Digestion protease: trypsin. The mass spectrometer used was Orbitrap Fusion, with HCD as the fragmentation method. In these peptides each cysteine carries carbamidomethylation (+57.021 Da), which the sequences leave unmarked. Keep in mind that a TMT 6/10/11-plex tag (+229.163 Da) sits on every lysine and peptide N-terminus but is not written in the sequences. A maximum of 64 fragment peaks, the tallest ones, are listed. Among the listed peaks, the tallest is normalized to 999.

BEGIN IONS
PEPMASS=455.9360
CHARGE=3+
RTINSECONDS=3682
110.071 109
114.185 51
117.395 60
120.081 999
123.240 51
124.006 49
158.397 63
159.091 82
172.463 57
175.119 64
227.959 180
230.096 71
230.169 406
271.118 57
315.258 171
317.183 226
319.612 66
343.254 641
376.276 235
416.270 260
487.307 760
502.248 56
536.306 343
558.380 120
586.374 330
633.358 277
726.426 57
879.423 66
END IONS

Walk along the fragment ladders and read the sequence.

The neutral mass of the precursor (m/z 455.9360, 3+) is 1364.786 Da.

y ions in order from the C-terminus, measured from water plus a proton (19.018):
y1 376.276: +357.258 = K(+229.16)
y2 536.306: +160.030 = C(+57.02)
y3 633.358: +97.052 = P
From the last y ion up to MH+: 732.44 = unidentified residues

b ladder (N-terminus first), start = proton (1.007):
b2 416.270: +415.263 = maybe S + V, after taking off the terminal +229.16; order not shown
b3 487.307: +71.037 = A
b4 586.374: +99.067 = V

Between the cleavages of b 586.374 and y 633.358, by the precursor mass: 147.07 = F

Sequence with mass gaps: [gap 415.263]AVFPCK.

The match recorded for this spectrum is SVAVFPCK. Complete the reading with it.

[+229.1629]-SV weighs 415.263, for the gap of 415.263.
Its calculated mass is 1364.789 Da, and the precursor gives 1364.786.

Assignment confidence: 0.99
Peak labels: 120.081 -> imm(F) | 487.307 -> b3 | 230.169 -> whole tag | 536.306 -> y2 | 586.374 -> b4 | 633.358 -> y3 | 416.270 -> b2 | 376.276 -> y1 | 317.183 -> y3²⁺ | 558.380 -> a4